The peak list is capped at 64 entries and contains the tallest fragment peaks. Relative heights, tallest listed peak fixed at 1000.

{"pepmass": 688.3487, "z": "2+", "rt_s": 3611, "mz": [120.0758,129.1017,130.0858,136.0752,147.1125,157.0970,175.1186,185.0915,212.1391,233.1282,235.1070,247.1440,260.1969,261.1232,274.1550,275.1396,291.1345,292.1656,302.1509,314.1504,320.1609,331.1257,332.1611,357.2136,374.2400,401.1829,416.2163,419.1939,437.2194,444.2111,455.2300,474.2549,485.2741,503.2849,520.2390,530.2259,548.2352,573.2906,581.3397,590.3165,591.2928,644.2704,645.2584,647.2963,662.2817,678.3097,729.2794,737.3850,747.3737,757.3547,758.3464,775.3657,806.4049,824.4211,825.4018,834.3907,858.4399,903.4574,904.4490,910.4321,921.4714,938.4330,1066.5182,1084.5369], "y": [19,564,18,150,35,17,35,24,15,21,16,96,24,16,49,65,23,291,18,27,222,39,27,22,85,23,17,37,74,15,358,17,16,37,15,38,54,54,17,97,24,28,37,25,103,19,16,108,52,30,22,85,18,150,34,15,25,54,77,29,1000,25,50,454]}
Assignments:
y1+ +K	147.1125
y2+ +L	260.1969
y3+ +N	374.2400
y4+ +E	503.2849
y5+ +S	590.3165
y6+ +F	737.3850
y7+ +S	824.4211
y8+ +P	921.4714
y9+ +Y	1084.5369
b2+ +YK	292.1656
b3+ +Y	455.2300
b5++ +PS	320.1609
b7++ +FS	437.2194
y1-H2O+	129.1017
y1-NH3+	130.0858
y3-NH3+	357.2136
y4-H2O+	485.2741
y5-NH3+	573.2906
y7-H2O+	806.4049
y8-H2O+	903.4574
y8-NH3+	904.4490
y9-H2O+	1066.5182
b2-H2O+	274.1550
b2-NH3+	275.1396
int. PS-CO	157.0970
int. PS	185.0915
int. YP-CO	233.1282
int. SF	235.1070
int. YP	261.1232
int. PSF-H2O	314.1504
int. SEN	331.1257
int. PSF	332.1611
int. PSFS	419.1939
int. SENL	444.2111
int. PSFSE	548.2352
int. PSFSEN	662.2817
Imm-Y	136.0752
Peptide call: YKYPSFSENLK
Posterior probability: 99%
Alternatives: nothing close
Theoretical neutral mass: 1374.6820 Da | Precursor mass error: +0.6 ppm | Backbone bonds with an ion: 9 of 10 | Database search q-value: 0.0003 | Source protein: Uncharacterized protein (g.13270, A0A1B6F1L2) | Measured neutral mass: 1374.683 Da

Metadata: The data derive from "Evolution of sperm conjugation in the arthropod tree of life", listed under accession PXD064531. Recorded for this sample: organism: Cuerna striata; material: spermatostyles (pooled from several males); extract: SDS-PAGE gel slice, in-gel tryptic digest; fraction: gel slice 4. The protease used was trypsin. The mass spectrometer was Orbitrap Fusion Lumos.